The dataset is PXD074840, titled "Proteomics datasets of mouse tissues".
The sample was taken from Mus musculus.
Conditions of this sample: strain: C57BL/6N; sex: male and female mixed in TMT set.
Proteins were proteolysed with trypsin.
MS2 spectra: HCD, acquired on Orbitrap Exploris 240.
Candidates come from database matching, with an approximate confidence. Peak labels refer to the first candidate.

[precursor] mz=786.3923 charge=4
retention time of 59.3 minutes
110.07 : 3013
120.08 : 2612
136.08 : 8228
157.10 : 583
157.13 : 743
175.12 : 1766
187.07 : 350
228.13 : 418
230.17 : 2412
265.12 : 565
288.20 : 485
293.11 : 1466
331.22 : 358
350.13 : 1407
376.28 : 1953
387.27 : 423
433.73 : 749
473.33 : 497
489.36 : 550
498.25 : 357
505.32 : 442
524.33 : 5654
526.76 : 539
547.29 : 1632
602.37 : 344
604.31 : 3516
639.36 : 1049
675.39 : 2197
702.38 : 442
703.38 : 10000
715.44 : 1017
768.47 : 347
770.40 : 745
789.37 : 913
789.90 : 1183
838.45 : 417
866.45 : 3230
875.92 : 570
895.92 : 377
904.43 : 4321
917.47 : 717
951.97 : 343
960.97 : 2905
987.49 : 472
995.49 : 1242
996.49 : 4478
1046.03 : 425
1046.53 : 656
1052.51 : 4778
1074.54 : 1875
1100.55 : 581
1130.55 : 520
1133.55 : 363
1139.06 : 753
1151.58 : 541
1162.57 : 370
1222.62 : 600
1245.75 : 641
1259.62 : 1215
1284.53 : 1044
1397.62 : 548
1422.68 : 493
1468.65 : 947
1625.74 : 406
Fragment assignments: 110.07 -> immonium H; 120.08 -> immonium F; 136.08 -> immonium Y; 157.10 -> internal-GV; 175.12 -> y1; 187.07 -> internal-EG; 228.13 -> internal-GVA; 230.17 -> intact tag; 265.12 -> internal-YE-CO; 288.20 -> y2; 293.11 -> internal-YE; 331.22 -> b1; 350.13 -> internal-YEG; 387.27 -> y3; 524.33 -> y4; 547.29 -> b3; 604.31 -> b4; 639.36 -> y5; 675.39 -> a5; 703.38 -> b5; 770.40 -> y6; 789.90 -> y13²⁺; 838.45 -> a6; 866.45 -> b6; 875.92 -> y15²⁺; 895.92 -> y16-NH3²⁺; 904.43 -> y16²⁺; 917.47 -> y7; 951.97 -> y17-H2O²⁺; 960.97 -> y17²⁺; 987.49 -> y18-H2O²⁺; 995.49 -> b7; 996.49 -> y18²⁺; 1046.03 -> y19²⁺; 1046.53 -> y19²⁺+i; 1052.51 -> b8; 1074.54 -> y20²⁺; 1139.06 -> y21²⁺; 1151.58 -> b9; 1162.57 -> y10; 1222.62 -> b10; 1259.62 -> y11; 1422.68 -> y12
Best match: (tmt)-TTDGVYEGVAIGGDRYPGSTFMDHVLR
Posterior probability: 99%
PTMs: a TMT 6/10/11-plex tag on the N-terminus | Elemental formula: C135[13C]4H213N36[15N]O44S | Share of listed intensity explained: 85% | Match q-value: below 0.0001 | Precursor neutral mass: 3141.540 Da | Residues the ladder does not order: T2-D3, G13-D14, G18-T20